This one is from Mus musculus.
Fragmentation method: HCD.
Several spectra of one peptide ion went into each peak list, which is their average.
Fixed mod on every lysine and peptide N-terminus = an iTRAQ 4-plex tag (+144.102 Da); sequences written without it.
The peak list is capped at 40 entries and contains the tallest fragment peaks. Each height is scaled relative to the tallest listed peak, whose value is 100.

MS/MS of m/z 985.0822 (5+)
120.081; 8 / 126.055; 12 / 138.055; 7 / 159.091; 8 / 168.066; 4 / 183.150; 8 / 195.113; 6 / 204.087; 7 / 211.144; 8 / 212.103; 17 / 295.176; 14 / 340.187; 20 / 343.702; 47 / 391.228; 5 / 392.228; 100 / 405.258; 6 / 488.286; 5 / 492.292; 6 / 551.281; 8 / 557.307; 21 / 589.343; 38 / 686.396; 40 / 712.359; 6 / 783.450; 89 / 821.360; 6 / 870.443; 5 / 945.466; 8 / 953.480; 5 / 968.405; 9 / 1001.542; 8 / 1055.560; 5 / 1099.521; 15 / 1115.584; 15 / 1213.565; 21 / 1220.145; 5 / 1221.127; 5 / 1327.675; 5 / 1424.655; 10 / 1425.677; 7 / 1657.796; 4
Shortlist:
1) TELS[Phospho]PSFINPNPLEWFAGEEPTEESEKPLTQSGGAPPPSGGK: 90%
Molecular formula: C208[13C]9H331N51[15N]3O74P
Monoisotopic mass: 4920.3748 Da
Matched intensity: 87%
Cleavages seen: 11 of 41
Protein's organism: Mus musculus
Residues whose order the peaks leave open: T1-L3, S4-I8, P10-N11, P12-E20, P21-Q31, S32-A35, G40-K42
Peak assignments: F immonium (120.081), W immonium (159.091), PL-CO internal (183.150), PP internal (195.113), PL internal (211.144), NP internal (212.103), y5++ (295.176), PLE internal (340.187), y6++ (343.702), y7++ (392.228), y3+ (405.258), b3+ (488.286), y4+ (492.292), PNPLE internal (551.281), b4-H3PO4+ (557.307), y5+ (589.343), y6+ (686.396), y7+ (783.450), b6-H2O+ (821.360), b8-H3PO4+ (1001.542), y11+ (1055.560), b8+ (1099.521), b9-H3PO4+ (1115.584), b9+ (1213.565), y22++ (1220.145), b11+ (1424.655), b11+ isotope (1425.677)